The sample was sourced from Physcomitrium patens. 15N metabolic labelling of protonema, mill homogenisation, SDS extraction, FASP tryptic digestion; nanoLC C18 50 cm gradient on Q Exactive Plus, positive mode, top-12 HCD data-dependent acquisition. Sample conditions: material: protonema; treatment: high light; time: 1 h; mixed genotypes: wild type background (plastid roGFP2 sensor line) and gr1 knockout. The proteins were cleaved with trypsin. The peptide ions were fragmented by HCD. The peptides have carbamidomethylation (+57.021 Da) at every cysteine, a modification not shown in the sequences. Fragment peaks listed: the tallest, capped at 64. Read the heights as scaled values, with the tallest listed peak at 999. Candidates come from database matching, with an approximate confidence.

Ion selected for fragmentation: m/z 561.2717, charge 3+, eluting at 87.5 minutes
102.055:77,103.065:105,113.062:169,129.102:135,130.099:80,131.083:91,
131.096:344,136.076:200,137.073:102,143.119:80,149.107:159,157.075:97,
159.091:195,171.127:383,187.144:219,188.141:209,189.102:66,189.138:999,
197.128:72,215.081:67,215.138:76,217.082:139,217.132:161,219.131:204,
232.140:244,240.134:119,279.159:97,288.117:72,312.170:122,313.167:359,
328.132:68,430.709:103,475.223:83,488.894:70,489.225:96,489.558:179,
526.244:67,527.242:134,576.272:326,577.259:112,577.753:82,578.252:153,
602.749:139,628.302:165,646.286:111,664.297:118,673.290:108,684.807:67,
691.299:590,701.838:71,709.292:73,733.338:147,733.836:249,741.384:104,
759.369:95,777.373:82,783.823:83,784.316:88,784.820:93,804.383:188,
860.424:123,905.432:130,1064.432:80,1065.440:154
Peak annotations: 232.14 is y2+ | 475.22 is y4+ | 576.27 is y5+ | 691.30 is y6+ | 804.38 is y7+ | 905.43 is y8+ | 664.30 is b6+ | 777.37 is b7+ | 673.29 is y6-H2O+ | 240.13 is b2-H2O+ | 646.29 is b6-H2O+ | 759.37 is b7-H2O+ | 860.42 is b8-H2O+ | 430.71 is b8-H2O++ | 102.06 is a1+ | 136.08 is Imm-Y
Peptide call: EKGGYEITIDTQDGR (99%)
Chemical formula: C70H112N20O28; Error: -1.3 ppm; Matched intensity: 27%; Cleavages seen: 7 of 14; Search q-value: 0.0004; Species: Physcomitrium patens; Observed mass: 1680.793 Da